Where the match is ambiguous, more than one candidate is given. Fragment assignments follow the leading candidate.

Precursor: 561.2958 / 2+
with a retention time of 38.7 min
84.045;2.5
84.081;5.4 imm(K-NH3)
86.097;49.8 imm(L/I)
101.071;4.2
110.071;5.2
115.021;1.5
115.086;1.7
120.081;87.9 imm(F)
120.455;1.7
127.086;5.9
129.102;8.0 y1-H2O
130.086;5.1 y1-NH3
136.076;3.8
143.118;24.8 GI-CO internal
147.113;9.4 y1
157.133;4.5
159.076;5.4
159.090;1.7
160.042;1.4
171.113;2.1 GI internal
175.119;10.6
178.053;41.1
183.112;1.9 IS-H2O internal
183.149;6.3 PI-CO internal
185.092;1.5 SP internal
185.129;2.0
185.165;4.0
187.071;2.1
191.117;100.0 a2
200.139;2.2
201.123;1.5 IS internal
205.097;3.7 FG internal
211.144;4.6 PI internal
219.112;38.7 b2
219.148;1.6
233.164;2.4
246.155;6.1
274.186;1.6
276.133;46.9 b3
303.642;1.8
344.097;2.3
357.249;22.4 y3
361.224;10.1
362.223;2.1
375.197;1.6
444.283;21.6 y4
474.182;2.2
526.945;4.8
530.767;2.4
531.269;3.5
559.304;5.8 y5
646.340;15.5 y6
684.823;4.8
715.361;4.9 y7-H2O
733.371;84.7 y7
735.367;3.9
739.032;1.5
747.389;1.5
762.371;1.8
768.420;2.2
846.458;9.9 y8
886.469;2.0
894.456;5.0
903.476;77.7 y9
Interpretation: AFGISSDSPIK (prob. 0.99)
Mods: none
Matched intensity: 79%
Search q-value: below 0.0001
Protein: Dihydrolipoyl dehydrogenase (RAM_35575, A0A9R0P3G0)
Observed mass: 1120.577 Da
Stretches of unproven order: A1-F2, P9-I10

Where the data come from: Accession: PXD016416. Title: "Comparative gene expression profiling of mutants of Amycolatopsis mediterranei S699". This one is from Amycolatopsis mediterranei S699. Conditions of this sample: material: cells. Proteins were subjected to digestion with trypsin. Acquisition was done on Q Exactive.